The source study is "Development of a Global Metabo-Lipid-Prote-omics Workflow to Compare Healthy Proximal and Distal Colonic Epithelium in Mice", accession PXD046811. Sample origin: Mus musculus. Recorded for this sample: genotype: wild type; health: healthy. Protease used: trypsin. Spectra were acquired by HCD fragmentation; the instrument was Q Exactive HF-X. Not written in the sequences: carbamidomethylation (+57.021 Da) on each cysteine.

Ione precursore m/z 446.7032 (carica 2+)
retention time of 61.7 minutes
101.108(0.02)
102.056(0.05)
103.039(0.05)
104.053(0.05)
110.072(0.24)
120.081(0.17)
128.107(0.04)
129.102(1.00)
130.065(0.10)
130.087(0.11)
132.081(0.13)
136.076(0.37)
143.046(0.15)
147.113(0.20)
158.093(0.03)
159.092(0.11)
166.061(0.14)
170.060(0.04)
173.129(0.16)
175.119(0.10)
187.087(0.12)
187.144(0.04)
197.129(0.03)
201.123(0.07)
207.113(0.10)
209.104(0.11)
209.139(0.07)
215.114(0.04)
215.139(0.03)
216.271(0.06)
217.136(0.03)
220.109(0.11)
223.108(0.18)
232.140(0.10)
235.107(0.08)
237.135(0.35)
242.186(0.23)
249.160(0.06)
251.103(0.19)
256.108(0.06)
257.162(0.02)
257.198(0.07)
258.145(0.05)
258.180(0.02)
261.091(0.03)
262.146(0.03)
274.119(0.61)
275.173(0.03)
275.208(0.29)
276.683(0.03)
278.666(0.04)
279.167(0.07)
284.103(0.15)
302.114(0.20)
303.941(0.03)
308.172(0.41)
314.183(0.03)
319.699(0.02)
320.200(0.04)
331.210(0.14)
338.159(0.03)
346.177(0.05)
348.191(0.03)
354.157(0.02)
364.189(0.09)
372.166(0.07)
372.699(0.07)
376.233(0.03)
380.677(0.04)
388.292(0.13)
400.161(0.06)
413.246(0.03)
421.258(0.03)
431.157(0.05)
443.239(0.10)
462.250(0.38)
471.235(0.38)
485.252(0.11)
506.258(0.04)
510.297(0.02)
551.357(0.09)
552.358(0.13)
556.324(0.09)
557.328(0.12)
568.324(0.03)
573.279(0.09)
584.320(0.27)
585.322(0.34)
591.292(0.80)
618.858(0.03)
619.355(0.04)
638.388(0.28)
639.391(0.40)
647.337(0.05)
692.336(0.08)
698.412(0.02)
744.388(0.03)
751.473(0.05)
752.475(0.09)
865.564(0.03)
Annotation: y5 at 591.292 | a2 at 274.119 | y4 at 462.250 | b2 at 302.114 | b2-H2O at 284.103 | y3 at 331.210 | immonium W at 159.092 | y1 at 175.119 | y2 at 232.140 | y5-H2O at 573.279 | immonium M at 104.053 | b3 at 431.157 | immonium E at 102.056 | y2-NH3 at 215.114 | y6-NH3++ at 380.677 | y3-NH3 at 314.183 | y1-NH3 at 158.093
Peptide: DWEMVGR (confidence 99%)
Modified residues: none | Monoisotopic mass: 891.3909 Da | Precursor error: +1.1 ppm | Bonds covered: 5 of 6 | Species: Mus musculus | Neutral mass: 891.392 Da